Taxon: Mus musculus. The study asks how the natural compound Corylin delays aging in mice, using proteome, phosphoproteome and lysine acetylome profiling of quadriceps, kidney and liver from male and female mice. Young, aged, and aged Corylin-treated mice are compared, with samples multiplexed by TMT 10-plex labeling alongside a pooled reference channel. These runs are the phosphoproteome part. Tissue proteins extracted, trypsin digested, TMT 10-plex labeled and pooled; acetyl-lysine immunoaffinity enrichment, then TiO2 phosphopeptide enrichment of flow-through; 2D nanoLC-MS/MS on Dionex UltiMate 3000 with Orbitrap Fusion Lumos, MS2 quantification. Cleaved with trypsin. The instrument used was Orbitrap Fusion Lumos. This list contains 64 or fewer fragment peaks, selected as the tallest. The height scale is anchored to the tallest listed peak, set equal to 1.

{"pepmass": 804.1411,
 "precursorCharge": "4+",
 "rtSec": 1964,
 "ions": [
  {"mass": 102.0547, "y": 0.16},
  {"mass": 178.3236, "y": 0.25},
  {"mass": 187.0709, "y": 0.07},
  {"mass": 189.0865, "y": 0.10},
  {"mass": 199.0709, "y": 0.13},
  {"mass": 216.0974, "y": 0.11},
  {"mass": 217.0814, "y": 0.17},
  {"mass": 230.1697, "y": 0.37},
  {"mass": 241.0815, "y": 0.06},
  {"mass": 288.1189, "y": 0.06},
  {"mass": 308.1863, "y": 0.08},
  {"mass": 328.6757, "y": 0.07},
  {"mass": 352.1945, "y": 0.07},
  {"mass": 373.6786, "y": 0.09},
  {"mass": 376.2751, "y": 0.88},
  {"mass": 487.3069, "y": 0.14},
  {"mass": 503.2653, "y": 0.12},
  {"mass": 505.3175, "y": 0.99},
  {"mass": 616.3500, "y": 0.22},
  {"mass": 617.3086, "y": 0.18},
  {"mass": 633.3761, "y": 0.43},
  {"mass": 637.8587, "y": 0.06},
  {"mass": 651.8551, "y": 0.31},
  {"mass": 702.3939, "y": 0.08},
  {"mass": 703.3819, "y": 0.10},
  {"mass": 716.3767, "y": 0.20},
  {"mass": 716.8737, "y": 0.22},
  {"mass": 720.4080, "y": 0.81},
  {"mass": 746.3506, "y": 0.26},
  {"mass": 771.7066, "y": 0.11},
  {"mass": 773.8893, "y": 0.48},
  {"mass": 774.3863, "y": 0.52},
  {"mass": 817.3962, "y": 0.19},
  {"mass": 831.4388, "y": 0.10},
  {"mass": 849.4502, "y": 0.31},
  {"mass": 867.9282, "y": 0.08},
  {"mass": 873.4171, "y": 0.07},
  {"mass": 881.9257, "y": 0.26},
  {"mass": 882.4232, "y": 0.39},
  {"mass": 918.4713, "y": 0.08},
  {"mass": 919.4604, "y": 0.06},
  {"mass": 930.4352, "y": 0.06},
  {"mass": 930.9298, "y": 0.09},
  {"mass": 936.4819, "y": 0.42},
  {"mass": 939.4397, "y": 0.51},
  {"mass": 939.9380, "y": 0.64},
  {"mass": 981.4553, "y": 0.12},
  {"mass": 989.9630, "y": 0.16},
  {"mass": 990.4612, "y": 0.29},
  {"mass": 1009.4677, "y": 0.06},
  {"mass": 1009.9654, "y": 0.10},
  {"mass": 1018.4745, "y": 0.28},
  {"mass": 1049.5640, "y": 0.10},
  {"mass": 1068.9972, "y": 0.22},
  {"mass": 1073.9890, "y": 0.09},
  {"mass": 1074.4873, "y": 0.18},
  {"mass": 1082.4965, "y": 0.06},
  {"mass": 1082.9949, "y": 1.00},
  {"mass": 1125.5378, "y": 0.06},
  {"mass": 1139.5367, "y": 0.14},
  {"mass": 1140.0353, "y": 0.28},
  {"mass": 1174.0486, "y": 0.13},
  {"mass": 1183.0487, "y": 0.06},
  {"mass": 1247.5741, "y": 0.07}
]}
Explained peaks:
376.2751 → y1+
505.3175 → y2+
633.3761 → y3+
720.4080 → y4+
849.4502 → y5+
936.4819 → y6+
1049.5640 → y7+
503.2653 → b3+
617.3086 → b4+
746.3506 → b5+
651.8551 → b8++
716.3767 → b9++
773.8893 → b10++
881.9257 → b12++
939.4397 → b13++
989.9630 → b14++
1018.4745 → b15++
1082.9949 → b16++
1139.5367 → b17++
1183.0487 → b18++
1247.5741 → b19++
487.3069 → y2-H2O+
616.3500 → y3-NH3+
308.1863 → y3-H2O++
702.3939 → y4-H2O+
703.3819 → y4-NH3+
352.1945 → y4-NH3++
831.4388 → y5-H2O+
918.4713 → y6-H2O+
919.4604 → y6-NH3+
873.4171 → b12-NH3++
930.4352 → b13-H2O++
930.9298 → b13-NH3++
981.4553 → b14-NH3++
1009.4677 → b15-H2O++
1009.9654 → b15-NH3++
1073.9890 → b16-H2O++
1074.4873 → b16-NH3++
1174.0486 → b18-H2O++
187.0709 → int GE
189.0865 → int SE-CO
199.0709 → int SE-H2O
216.0974 → int SQ
217.0814 → int SE
288.1189 → int TGE
102.0547 → immonium E
230.1697 → cleaved tag
716.8737 → b9++ 13C
774.3863 → b10++ 13C
882.4232 → b12++ 13C
939.9380 → b13++ 13C
990.4612 → b14++ 13C
1140.0353 → b17++ 13C
Match: (tmt)-SGENEAQK(tmt)EDSEDTGELSESQEK(tmt)
Reliability: 99%
Modified residues: a TMT 6/10/11-plex tag on the N-terminus, a TMT 6/10/11-plex tag on K8 and a TMT 6/10/11-plex tag on K23; Monoisotopic mass: 3212.5413 Da; Mass error: -1.9 ppm; Backbone bonds with an ion: 17 of 22; From protein: SH3 domain-binding glutamic acid-rich protein (Sh3bgr, Q9WUZ7); Position in protein: 136-158; Protein's organism: Mus musculus; Measured neutral mass: 3212.535 Da; Order taken from the database: S1-E3, A6-K8, S11-E12